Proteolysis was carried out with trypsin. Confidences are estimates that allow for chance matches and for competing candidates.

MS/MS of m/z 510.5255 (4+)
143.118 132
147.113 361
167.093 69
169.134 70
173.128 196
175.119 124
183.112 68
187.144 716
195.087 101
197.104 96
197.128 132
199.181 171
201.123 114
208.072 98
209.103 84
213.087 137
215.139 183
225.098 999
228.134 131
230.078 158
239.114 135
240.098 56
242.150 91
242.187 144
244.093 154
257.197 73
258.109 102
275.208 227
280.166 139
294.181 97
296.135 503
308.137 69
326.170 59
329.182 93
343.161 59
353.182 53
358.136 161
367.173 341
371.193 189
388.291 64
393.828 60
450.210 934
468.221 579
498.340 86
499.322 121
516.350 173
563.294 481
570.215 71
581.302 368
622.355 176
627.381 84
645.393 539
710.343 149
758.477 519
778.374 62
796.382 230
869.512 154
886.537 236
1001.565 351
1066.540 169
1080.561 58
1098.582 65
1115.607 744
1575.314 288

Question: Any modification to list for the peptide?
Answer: No reportable modification.

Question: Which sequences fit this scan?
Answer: SHAATLETLNDQIEQLKK (0.99)

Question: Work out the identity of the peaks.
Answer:
147.11 → y1+
187.14 → TL-CO internal
197.10 → a2+
197.13 → TL-H2O internal
209.10 → HA internal
215.14 → TL internal
225.10 → b2+
228.13 → LN internal
230.08 → ND internal
240.10 → EQ-H2O internal
242.15 → QI internal
242.19 → LK internal
244.09 → DQ internal
257.20 → y2-H2O+
258.11 → EQ internal
275.21 → y2+
296.14 → b3+
329.18 → TLN internal
343.16 → LND internal
353.18 → QIE-H2O internal
358.14 → NDQ internal
367.17 → b4+
371.19 → QIE internal
388.29 → y3+
450.21 → b5-H2O+
468.22 → b5+
498.34 → y4-H2O+
499.32 → y4-NH3+
516.35 → y4+
563.29 → b6-H2O+
581.30 → b6+
627.38 → y5-H2O+
645.39 → y5+
710.34 → b7+
758.48 → y6+
869.51 → y7-NH3+
886.54 → y7+
1001.57 → y8+
1098.58 → y9-NH3+
1115.61 → y9+

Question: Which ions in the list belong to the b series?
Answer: b2, b3, b4, b5, b6 and b7.

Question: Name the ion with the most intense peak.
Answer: The peak at m/z 225.098 belongs to b2+, i.e. the first 2 residues (SH), charge 1+.